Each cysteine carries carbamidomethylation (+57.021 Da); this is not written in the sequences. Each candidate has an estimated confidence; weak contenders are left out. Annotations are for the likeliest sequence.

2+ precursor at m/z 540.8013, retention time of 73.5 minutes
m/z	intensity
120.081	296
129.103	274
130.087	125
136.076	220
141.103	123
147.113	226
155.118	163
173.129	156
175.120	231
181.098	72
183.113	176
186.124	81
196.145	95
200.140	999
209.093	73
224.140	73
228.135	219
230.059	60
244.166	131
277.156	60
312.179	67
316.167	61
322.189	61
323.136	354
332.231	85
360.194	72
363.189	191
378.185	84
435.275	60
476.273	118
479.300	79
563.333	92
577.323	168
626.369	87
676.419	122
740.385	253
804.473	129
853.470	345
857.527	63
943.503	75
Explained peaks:
147.11,y1 +K
363.19,y3 +SE
476.27,y4 +L
577.32,y5 +T
740.39,y6 +Y
853.47,y7 +L
228.14,b2 +NI
129.10,y1-18
130.09,y1-17
200.14,a2
277.16,internal LY
136.08,immonium Y
Interpretation: NILYTLSEK - 0.99
Formula: C49H81N11O16
Calculated monoisotopic mass: 1079.5863 Da
Precursor error: +1.6 ppm
Explained intensity: 50%
Protein: Nuclear pore complex protein Nup154 (A0A8R2LXZ4)
Neutral mass: 1079.588 Da
Stretches of unproven order: N1-I2, S7-E8
Another precursor seems to contribute: M(ox)EQLQLFR [z=2] - y1 175.12, y2 322.19, y3 435.28, y4 563.33, y5 676.42, y6 804.47

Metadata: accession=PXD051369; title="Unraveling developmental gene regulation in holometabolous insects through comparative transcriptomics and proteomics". Source organism: Bombyx mori. Enzyme used for proteolysis: trypsin. The mass spectrometer used was Orbitrap Exploris 480, with HCD as the fragmentation method.